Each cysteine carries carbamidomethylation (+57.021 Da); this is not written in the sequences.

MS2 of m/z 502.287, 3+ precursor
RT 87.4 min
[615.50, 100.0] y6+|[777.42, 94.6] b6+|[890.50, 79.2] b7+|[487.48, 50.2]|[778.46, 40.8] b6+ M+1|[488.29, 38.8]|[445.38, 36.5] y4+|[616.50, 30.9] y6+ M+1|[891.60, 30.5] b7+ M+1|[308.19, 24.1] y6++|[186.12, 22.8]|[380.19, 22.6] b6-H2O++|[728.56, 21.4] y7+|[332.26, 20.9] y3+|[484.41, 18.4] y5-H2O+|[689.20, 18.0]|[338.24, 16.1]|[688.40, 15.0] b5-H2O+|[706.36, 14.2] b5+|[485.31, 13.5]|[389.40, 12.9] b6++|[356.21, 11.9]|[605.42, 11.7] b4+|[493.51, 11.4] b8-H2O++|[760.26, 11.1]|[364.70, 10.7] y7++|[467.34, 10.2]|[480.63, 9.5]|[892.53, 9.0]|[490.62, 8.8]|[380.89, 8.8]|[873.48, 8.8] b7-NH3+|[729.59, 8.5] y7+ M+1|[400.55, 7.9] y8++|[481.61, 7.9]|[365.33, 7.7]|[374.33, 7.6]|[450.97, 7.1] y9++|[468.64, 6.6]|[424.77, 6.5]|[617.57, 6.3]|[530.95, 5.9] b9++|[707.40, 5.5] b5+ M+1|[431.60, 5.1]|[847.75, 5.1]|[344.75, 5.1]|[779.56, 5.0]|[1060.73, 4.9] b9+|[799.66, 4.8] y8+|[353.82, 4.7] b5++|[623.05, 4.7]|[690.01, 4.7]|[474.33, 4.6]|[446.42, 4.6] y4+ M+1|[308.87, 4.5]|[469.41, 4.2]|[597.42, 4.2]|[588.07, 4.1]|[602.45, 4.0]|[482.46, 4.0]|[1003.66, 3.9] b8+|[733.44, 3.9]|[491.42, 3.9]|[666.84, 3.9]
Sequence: [Carbamyl]-ERFETAILGLGKK (prob. 80%)
Measured neutral mass: 1503.839 Da

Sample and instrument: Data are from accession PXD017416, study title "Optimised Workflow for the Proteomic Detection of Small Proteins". The material is from Bacillus subtilis subsp. subtilis str. 168. Peptides were generated by digestion with trypsin. The data were collected using CID fragmentation. MS2 resolution: low (0.5 m/z tolerance).